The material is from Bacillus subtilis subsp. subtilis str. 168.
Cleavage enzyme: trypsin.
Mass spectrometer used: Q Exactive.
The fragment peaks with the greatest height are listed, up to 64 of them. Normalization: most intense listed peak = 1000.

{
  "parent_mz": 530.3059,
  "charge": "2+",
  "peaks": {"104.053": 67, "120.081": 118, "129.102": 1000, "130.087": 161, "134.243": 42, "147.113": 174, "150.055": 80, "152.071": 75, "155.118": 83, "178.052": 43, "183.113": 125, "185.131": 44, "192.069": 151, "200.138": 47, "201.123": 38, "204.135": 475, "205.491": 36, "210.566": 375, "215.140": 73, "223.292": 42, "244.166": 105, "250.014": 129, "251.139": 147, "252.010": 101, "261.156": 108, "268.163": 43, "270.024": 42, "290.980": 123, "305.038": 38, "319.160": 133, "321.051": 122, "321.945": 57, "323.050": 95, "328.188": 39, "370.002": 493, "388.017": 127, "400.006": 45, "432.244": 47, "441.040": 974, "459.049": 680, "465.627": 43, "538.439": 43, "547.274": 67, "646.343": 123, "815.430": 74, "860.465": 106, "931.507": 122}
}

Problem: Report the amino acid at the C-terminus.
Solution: Lysine, symbol K.

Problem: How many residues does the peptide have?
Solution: 10 residues.

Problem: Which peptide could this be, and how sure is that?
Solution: KATLVDIDGK
ID confidence: 0.99
Lower-ranked matches: n/a

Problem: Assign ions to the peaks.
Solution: y1-H2O+ = 129.102, y1-NH3+ = 130.087, y1+ = 147.113, b2-NH3+ = 183.113, b2+ = 200.138, y2+ = 204.135, y3+ = 319.160, int(LVD) = 328.188, y4+ = 432.244, y5+ = 547.274, y6+ = 646.343, y8+ = 860.465, y9+ = 931.507

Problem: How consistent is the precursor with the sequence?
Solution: Compared with the calculated m/z (530.3059), the error amounts to +0.1 ppm.

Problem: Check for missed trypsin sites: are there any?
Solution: 1 (after K1).

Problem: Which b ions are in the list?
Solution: b2.

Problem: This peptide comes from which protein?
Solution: Polyamine aminopropyltransferase (speE, P70998), residues 102 to 111.